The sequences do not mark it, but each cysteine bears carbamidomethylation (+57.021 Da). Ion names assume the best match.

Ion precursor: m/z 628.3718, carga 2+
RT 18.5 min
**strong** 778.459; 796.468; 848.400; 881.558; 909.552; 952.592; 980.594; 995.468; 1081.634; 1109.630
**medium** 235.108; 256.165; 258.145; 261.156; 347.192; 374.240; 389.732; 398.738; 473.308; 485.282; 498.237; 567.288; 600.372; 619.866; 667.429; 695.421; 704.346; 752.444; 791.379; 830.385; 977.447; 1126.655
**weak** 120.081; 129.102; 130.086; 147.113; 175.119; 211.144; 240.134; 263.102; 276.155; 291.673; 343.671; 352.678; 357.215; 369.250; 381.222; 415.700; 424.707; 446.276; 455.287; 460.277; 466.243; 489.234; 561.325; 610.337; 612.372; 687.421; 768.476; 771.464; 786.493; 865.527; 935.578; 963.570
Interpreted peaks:
129.102  y1-H2O
130.086  y1-NH3
147.113  y1
211.144  int(PL)
258.145  y2-H2O
276.155  y2
291.673  b5(2+)
347.192  y3
389.732  b7-H2O(2+)
398.738  b7(2+)
446.276  b8-H2O(2+)
460.277  y4
485.282  b4
561.325  y5
619.866  prec-NH3(2+)
667.429  a6
695.421  b6
768.476  a7
771.464  y7
778.459  b7-H2O
796.468  b7
881.558  a8
909.552  b8
952.592  a9
963.570  b9-NH3
980.594  b9
1081.634  y10-H2O
1109.630  b10
Peptide: RLNTPLTLAEK
Confidence: high
Elemental formula: C55H98N16O17
Calculated monoisotopic mass: 1254.7296 Da
Precursor error: -0.4 ppm
Matched intensity: 62%
Order taken from the database: R1-T4
Probably co-isolated: DFFGSHTYQR, charge 2, m/z 629.29; its peaks: y1 175.119, b2 263.102, y3 466.243, y4 567.288, y5 704.346, y6 791.379, y7 848.400, y8 995.468

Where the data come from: Sampled organism(s): Polytomella sp. SAG 198.80. Total cell proteins stacked in 12% SDS-PAGE, in-gel trypsin digestion; nanoLC-MS/MS on Ultimate 3000 RSLCnano with C18 column (80 min gradient) and Q Exactive HF; label-free MS1 quantification. Sample details: strain: SAG 198.80; material: cells; medium: HAP medium with acetate (1 gC/L); time: exponential growth phase. Enzyme: trypsin. Acquired on Q Exactive HF.